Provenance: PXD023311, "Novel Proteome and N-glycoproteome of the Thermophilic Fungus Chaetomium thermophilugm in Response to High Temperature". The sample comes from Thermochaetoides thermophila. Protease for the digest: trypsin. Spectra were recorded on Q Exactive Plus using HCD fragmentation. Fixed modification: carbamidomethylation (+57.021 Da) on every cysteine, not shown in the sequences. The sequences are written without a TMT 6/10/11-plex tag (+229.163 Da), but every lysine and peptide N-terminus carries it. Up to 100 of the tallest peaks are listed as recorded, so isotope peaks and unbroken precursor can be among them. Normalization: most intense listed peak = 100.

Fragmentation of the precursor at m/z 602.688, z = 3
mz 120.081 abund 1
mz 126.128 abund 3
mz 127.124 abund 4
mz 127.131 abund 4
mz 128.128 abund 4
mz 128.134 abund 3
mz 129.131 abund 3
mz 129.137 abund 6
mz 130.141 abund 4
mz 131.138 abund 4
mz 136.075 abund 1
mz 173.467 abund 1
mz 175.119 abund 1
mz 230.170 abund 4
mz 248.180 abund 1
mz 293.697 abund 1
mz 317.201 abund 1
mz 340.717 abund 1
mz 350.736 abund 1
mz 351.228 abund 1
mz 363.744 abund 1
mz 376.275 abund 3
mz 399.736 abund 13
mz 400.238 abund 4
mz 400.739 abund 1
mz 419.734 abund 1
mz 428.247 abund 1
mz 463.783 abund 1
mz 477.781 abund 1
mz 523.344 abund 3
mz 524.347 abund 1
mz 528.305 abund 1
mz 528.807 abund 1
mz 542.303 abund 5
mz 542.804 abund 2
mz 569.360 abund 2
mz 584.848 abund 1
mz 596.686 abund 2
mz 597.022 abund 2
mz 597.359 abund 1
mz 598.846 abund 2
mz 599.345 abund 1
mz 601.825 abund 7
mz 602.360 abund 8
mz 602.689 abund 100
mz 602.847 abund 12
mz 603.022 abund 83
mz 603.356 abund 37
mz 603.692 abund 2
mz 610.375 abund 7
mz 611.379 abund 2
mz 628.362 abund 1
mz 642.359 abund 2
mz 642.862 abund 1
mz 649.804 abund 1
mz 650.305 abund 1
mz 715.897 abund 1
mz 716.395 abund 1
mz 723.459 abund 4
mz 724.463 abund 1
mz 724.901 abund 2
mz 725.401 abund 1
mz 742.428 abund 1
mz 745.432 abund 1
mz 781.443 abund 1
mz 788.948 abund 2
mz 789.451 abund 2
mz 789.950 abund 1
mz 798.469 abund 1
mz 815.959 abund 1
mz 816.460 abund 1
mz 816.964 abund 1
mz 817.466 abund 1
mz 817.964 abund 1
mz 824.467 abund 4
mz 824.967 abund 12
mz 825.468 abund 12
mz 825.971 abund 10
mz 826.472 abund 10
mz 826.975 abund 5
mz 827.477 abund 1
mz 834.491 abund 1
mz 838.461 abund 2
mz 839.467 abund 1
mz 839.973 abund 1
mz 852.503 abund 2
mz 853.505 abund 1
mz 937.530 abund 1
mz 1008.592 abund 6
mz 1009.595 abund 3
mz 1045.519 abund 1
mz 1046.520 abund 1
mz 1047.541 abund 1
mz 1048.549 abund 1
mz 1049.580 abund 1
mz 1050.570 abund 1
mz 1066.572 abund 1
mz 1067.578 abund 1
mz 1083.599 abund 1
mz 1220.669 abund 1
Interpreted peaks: 376.28 (y1), 523.34 (y2), 610.38 (y3), 723.46 (y4), 852.50 (y5), 1008.59 (y7), 1220.67 (y9), 745.43 (y11(2+)), 317.20 (b1), 293.70 (b3(2+)), 798.47 (b5), 399.74 (b5(2+)), 428.25 (b6(2+)), 477.78 (b7(2+)), 1083.60 (b8), 542.30 (b8(2+)), 598.85 (b9(2+)), 642.36 (b10(2+)), 715.90 (b11(2+)), 834.49 (y5-18), 569.36 (b3-17), 781.44 (b5-17), 838.46 (b6-17), 419.73 (b6-17(2+)), 937.53 (b7-17), 1066.57 (b8-17), 596.69 (p-18(3+)), 602.69 (p(3+)), 120.08 (imm(F)), 230.17 (cleaved tag), 126.13 (reporter), 127.12 (reporter), 127.13 (reporter), 128.13 (reporter), 128.13 (reporter), 129.13 (reporter), 129.14 (reporter), 130.14 (reporter), 131.14 (reporter), 400.24 (b5(2+) isotope), 400.74 (b5(2+) 2nd isotope), 524.35 (y2 isotope), 542.80 (b8(2+) isotope), 597.02 (p-18(3+) isotope), 597.36 (p-18(3+) 2nd isotope), 599.35 (b9(2+) isotope), 603.02 (p(3+) isotope), 603.36 (p(3+) 2nd isotope), 603.69 (p(3+) 3rd isotope), 611.38 (y3 isotope), 642.86 (b10(2+) isotope), 716.40 (b11(2+) isotope), 724.46 (y4 isotope), 839.47 (b6-17 isotope), 853.51 (y5 isotope), 1009.60 (y7 isotope), 1067.58 (b8-17 isotope)
Match: SLRPDGVELSFK (near certain)
PTMs: only the fixed ones
Formula: C76[13C]8H138N18[15N]2O23
Calculated mass: 1805.0453 Da
Intensity explained: 76%
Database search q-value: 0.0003
Protein match: UDP-glucose-glycoprotein glucosyltransferase-like protein (CTHT_0048990, G0SB58)
Location: 558-569
Neutral mass: 1805.042 Da
Order taken from the database: L2-R3, P4-D5